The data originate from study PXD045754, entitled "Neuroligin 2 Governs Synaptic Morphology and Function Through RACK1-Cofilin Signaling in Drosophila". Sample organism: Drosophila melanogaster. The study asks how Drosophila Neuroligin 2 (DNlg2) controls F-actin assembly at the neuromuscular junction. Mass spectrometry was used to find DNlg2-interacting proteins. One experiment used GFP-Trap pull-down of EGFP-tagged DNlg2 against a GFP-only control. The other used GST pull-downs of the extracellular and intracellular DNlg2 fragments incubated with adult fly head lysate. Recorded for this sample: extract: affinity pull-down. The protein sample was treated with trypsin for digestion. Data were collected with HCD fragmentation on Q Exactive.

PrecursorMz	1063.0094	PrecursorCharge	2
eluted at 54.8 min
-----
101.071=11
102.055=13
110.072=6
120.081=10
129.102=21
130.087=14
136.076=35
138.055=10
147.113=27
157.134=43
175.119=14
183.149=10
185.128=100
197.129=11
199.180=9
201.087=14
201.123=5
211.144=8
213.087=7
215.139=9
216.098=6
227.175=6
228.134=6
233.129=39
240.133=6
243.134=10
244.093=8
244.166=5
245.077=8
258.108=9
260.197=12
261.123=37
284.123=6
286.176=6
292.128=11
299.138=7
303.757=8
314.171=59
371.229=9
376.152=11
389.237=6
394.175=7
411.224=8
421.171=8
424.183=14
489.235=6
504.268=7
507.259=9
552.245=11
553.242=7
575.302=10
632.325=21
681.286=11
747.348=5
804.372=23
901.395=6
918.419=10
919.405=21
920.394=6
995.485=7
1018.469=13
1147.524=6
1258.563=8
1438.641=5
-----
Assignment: LAELPYYQEVN[Deamidated]GDGADELK
Confidence: 0.90
Chemical formula: C94H141N21O35
Error: +6.8 ppm
Stretches of unproven order: L1-A2, L4-Y6, Y7-Q8
Identified fragments:
- 101.07: imm(Q)
- 102.06: imm(E)
- 129.10: y1-H2O
- 130.09: y1-NH3
- 136.08: imm(Y)
- 147.11: y1
- 157.13: a2
- 183.15: int. LP-CO
- 185.13: b2
- 201.09: int. AE
- 211.14: int. LP
- 215.14: int. EL-CO
- 233.13: int. PY-CO
- 243.13: int. EL
- 244.09: int. DGA
- 245.08: int. DE
- 258.11: int. QE
- 260.20: y2
- 261.12: int. PY
- 286.18: a3
- 292.13: int. YQ
- 314.17: b3
- 371.23: y3-H2O
- 389.24: y3
- 411.22: int. AELP
- 421.17: int. YQE
- 424.18: int. PYY
- 504.27: y4
- 552.25: int. PYYQ
- 575.30: y5
- 632.33: y6
- 681.29: int. PYYQE
- 747.35: y7
- 804.37: y8
- 901.40: y9-H2O
- 919.41: y9
- 1018.47: y10
- 1147.52: y11
- 1258.56: y12-NH3
- 1438.64: y13